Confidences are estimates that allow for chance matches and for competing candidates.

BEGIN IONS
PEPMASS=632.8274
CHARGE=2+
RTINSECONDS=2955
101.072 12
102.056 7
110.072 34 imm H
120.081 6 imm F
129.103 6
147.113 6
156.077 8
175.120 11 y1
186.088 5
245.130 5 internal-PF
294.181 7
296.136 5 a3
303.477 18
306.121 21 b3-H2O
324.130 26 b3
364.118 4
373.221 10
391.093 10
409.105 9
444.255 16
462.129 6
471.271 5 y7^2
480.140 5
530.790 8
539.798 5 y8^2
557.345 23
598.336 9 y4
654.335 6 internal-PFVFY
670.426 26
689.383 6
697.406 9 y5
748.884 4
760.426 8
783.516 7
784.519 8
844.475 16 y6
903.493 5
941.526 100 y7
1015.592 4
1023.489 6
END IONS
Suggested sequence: ADHPFVFYIR, high, 99%
Elemental formula: C62H85N15O14; Mass error: +0.2 ppm; Cleavages seen: 6 of 9; Precursor neutral mass: 1263.640 Da; Order not fixed by the main ion series: A1-D2, F7-I9
Probably co-isolated: GAGTIDASHAAAIAAVEAATK, 3+, precursor 632.67. Ions: 147.113 = y1; 186.088 = b3; 689.383 = y7; 760.426 = y8; 1023.489 = b12

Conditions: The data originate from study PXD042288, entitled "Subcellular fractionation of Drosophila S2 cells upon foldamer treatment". Organism(s): Drosophila melanogaster. Sample details: material: cultured cells; medium: Schneider's Drosophila medium; time: 48 h. The digesting enzyme was trypsin. Tandem mass spectra were obtained on Q Exactive HF by means of HCD fragmentation.